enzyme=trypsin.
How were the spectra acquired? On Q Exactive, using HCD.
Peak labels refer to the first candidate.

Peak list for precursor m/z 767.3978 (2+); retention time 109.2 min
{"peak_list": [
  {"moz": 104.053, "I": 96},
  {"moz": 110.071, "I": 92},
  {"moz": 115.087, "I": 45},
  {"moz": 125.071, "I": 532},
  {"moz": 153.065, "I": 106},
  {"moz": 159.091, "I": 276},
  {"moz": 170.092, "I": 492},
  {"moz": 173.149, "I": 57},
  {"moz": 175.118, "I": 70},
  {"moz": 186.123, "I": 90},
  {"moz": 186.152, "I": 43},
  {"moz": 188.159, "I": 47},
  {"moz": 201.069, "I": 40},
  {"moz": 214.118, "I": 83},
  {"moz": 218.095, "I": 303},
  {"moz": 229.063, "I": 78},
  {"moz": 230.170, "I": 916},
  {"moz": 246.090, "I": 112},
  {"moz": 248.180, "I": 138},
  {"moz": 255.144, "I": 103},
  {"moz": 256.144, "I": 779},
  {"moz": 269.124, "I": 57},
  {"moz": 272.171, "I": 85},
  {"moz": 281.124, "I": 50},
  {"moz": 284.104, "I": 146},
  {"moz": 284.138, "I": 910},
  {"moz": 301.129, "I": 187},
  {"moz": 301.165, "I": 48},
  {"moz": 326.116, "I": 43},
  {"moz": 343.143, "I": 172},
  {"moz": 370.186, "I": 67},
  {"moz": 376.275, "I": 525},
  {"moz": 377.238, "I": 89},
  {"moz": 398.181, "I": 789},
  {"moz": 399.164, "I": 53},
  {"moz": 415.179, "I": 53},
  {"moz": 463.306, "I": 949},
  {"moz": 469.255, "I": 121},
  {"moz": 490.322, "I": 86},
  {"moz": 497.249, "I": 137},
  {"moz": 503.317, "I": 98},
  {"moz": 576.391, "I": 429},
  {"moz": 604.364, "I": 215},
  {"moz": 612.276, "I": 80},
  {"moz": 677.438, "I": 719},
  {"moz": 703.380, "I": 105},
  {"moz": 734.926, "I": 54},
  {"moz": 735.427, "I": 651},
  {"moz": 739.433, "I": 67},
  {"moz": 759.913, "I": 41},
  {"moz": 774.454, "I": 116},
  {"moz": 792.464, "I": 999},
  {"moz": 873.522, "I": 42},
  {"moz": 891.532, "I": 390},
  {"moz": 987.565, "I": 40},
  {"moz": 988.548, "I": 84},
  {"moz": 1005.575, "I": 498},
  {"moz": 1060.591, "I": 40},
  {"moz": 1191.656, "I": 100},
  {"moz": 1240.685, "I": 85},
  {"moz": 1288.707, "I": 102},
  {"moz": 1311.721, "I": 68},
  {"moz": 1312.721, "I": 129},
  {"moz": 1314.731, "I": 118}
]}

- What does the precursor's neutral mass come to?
  In daltons, 1532.781, from (m/z − 1.00728) × 2.

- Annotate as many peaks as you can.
    376.275 y1
  463.306 y2
  576.391 y3
  677.438 y4
  792.464 y5
  891.532 y6
  1005.575 y7
  1191.656 y8
  1288.707 y9
  246.090 b2
  343.143 b3
  774.454 y5-H2O
  873.522 y6-H2O
  987.565 y7-H2O
  988.548 y7-NH3
  229.063 b2-NH3
  326.116 b3-NH3
  218.095 a2
  186.123 int NV-CO
  214.118 int NV
  256.144 int PW-CO
  284.138 int PW
  301.129 int WN
  398.181 int PWN
  415.179 int MPW
  497.249 int PWNV
  612.276 int PWNVD
  104.053 Imm-M
  159.091 Imm-W
  230.170 tag ion

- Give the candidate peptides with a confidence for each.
  NMPWNVDTLSK(+229.16) [high, 99%]

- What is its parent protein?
  Hsp90 co-chaperone Cdc37 (Cdc37, Q61081), residues 112 to 122.